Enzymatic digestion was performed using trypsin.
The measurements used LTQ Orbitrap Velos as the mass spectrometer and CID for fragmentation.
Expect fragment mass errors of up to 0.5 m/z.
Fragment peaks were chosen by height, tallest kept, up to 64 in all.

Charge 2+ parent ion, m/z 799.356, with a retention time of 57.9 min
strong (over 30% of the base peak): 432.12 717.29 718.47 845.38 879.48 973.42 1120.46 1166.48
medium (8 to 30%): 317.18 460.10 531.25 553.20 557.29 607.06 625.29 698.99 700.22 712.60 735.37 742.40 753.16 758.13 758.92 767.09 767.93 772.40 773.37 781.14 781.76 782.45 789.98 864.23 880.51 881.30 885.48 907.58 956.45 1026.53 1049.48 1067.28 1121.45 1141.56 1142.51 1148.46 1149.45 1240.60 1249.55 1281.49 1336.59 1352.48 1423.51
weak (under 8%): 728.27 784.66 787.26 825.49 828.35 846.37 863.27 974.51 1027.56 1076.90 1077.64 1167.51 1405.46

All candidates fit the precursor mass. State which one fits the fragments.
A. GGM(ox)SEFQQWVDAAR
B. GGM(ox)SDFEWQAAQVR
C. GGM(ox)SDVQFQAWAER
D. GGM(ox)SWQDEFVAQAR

Choice A (GGM(ox)SEFQQWVDAAR).

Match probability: 0.99
Marked peaks: 317.18 [y3]; 432.12 [y4]; 460.10 [b5-H2O]; 531.25 [y5]; 607.06 [b6-H2O]; 625.29 [b6 or y10++]; 717.29 [y6]; 742.40 [y12++]; 753.16 [b7]; 828.35 [y7-NH3]; 845.38 [y7]; 846.37 [y7 isotope]; 863.27 [b8-H2O]; 864.23 [b8-NH3]; 881.30 [b8]; 973.42 [y8]; 974.51 [y8 isotope]; 1067.28 [b9]; 1120.46 [y9]; 1121.45 [y9 isotope]; 1148.46 [b10-H2O]; 1149.45 [b10-H2O isotope]; 1166.48 [b10]; 1167.51 [b10 isotope]; 1249.55 [y10]; 1281.49 [b11]; 1336.59 [y11]; 1352.48 [b12]; 1405.46 [b13-H2O]; 1423.51 [b13]